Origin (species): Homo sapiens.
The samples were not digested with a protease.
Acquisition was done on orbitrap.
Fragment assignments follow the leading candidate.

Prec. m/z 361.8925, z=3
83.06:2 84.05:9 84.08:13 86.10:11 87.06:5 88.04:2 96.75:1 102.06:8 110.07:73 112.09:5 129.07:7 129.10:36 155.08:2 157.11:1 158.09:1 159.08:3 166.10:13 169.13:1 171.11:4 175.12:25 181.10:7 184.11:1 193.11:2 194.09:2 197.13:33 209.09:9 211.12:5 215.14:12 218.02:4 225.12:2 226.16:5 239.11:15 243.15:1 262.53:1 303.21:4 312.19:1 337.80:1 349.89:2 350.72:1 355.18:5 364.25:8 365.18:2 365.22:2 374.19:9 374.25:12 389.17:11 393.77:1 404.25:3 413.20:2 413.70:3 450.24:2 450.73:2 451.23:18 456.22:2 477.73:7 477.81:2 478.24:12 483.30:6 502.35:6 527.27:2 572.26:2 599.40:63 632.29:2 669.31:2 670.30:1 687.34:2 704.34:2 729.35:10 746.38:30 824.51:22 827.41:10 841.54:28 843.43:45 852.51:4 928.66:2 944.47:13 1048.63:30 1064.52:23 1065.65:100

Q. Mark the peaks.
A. E-H2O immonium 84.05, K-NH3 immonium 84.08, L/I immonium 86.10, N immonium 87.06, a1+ 102.06, R-NH3 immonium 112.09, y1-H2O+ 157.11, y1-NH3+ 158.09, y1+ 175.12, a2+ 215.14, b2-H2O+ 225.12, y2+ 303.21, y6++ 364.25, y3+ 374.25, y8++ 477.81, y4+ 502.35, y5+ 599.40, y7-NH3+ 824.51, y7+ 841.54

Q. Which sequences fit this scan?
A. EINKPKAKR [99%]